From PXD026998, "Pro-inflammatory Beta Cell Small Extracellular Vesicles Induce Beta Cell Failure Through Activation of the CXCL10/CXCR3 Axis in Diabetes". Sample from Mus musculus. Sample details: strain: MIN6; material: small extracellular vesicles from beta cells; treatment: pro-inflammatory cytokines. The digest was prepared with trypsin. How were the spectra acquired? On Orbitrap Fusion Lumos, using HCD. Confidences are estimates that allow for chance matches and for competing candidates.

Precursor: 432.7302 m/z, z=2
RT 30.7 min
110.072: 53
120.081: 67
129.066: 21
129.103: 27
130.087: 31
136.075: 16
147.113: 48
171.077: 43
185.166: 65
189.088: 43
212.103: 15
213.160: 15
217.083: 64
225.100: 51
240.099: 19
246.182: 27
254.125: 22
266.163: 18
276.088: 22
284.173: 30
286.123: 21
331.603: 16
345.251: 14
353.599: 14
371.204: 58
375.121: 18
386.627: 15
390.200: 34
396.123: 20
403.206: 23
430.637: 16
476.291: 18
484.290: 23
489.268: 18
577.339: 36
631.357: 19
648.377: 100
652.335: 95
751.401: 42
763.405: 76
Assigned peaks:
147.113  y_1
246.182  y_2
345.251  y_3
476.291  y_4
577.339  y_5
648.377  y_6
763.405  y_7
217.083  b_2
129.103  y_1-H2O
130.087  y_1-NH3
631.357  y_6-NH3
189.088  a_2
Rank 1: TDATMVVK (prob. 99%)
Mods: none
Elemental formula: C36H65N9O13S
Calculated monoisotopic mass: 863.4423 Da
Mass error: +4.2 ppm
Matched intensity: 37%
Cleavages seen: 7 of 7
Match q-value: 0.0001
Species: Mus musculus
Neutral mass: 863.446 Da